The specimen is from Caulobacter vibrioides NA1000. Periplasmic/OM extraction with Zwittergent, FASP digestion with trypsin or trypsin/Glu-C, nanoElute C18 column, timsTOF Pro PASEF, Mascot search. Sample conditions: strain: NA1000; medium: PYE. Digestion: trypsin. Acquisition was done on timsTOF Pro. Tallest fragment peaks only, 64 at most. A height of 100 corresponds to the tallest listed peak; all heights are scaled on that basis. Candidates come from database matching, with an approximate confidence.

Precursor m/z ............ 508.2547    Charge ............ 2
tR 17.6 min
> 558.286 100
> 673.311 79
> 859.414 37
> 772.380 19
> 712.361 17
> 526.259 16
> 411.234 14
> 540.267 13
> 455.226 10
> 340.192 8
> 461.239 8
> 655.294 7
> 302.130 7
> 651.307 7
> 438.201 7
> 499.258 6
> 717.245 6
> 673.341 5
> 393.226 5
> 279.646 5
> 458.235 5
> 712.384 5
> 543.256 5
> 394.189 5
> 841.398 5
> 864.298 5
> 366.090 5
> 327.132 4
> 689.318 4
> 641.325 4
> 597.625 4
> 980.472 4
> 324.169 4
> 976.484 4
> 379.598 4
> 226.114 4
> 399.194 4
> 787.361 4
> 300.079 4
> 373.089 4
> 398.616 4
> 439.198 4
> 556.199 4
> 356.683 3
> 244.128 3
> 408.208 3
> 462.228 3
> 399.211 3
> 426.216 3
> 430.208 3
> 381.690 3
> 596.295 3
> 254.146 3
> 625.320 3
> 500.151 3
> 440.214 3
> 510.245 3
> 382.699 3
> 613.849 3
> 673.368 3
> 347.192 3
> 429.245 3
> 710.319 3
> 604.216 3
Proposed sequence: GVSVDPNKAE (99%)
Mods: none | Molecular formula: C42H70N12O17 | Bond coverage: 7 of 9 | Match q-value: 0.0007 | Organism: Caulobacter vibrioides | Measured neutral mass: 1014.495 Da | Specificity: one end was not made by the enzyme | Order taken from the database: G1-V2, A9-E10
Fragment assignments:
> 558.286 100 = y5
> 673.311 79 = y6
> 859.414 37 = y8
> 772.380 19 = y7
> 712.361 17 = ?
> 526.259 16 = ?
> 411.234 14 = internal-PNKA
> 540.267 13 = ?
> 455.226 10 = internal-DPNK
> 340.192 8 = ?
> 461.239 8 = y4
> 655.294 7 = y6-18
> 302.130 7 = ?
> 651.307 7 = b7-18
> 438.201 7 = ?
> 499.258 6 = ?
> 717.245 6 = ?
> 673.341 5 = ?
> 393.226 5 = ?
> 279.646 5 = y5^2
> 458.235 5 = ?
> 712.384 5 = ?
> 543.256 5 = ?
> 394.189 5 = ?
> 841.398 5 = y8-18
> 864.298 5 = ?
> 366.090 5 = ?
> 327.132 4 = ?
> 689.318 4 = ?
> 641.325 4 = ?
> 597.625 4 = ?
> 980.472 4 = ?
> 324.169 4 = ?
> 976.484 4 = ?
> 379.598 4 = ?
> 226.114 4 = ?
> 399.194 4 = ?
> 787.361 4 = ?
> 300.079 4 = ?
> 373.089 4 = ?
> 398.616 4 = ?
> 439.198 4 = ?
> 556.199 4 = ?
> 356.683 3 = ?
> 244.128 3 = b3
> 408.208 3 = ?
> 462.228 3 = ?
> 399.211 3 = b8^2
> 426.216 3 = b9-17^2
> 430.208 3 = y8^2
> 381.690 3 = ?
> 596.295 3 = ?
> 254.146 3 = ?
> 625.320 3 = ?
> 500.151 3 = ?
> 440.214 3 = b5-18
> 510.245 3 = ?
> 382.699 3 = ?
> 613.849 3 = ?
> 673.368 3 = ?
> 347.192 3 = y3
> 429.245 3 = ?
> 710.319 3 = ?
> 604.216 3 = ?